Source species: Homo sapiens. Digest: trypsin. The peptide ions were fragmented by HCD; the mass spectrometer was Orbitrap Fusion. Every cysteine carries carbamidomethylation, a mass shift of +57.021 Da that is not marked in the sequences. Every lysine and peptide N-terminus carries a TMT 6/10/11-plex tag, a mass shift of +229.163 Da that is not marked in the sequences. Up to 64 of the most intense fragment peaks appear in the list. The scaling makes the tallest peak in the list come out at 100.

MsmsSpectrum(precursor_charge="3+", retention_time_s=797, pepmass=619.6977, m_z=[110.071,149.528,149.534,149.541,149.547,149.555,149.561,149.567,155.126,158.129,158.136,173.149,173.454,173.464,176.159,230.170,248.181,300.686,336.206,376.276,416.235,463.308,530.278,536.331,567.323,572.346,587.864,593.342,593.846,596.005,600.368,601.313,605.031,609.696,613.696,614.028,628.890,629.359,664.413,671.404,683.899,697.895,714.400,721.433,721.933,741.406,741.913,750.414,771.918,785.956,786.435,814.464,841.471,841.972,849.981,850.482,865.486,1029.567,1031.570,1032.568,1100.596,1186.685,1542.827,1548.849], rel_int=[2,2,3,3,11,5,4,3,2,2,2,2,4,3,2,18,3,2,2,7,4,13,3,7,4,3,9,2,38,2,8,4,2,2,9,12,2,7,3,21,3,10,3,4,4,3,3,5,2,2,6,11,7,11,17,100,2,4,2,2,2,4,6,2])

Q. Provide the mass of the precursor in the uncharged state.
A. Result 1856.071 Da; calc: (m/z − 1.00728) × 3.

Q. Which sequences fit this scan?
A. GENALKDAHSK
Confidence in the match: 99%

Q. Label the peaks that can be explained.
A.
110.071 immonium H
230.170 tag ion
300.686 y3²⁺
336.206 y4²⁺
376.276 y1
416.235 b2
463.308 y2
530.278 b3
536.331 b6²⁺
572.346 y6²⁺
593.846 b7²⁺
600.368 y3
601.313 b4
613.696 parent-H2O³⁺
614.028 parent-NH3³⁺
628.890 y7²⁺
629.359 b8²⁺
664.413 y8²⁺
671.404 y4
697.895 b9²⁺
714.400 b5
721.433 y9²⁺
721.933 y9²⁺ 13C
741.406 b10²⁺
741.913 b10²⁺ 13C
785.956 y10²⁺
786.435 y5
1186.685 b7

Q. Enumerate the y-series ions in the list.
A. y1, y2, y3, y4, y5, y6, y7, y8, y9 and y10.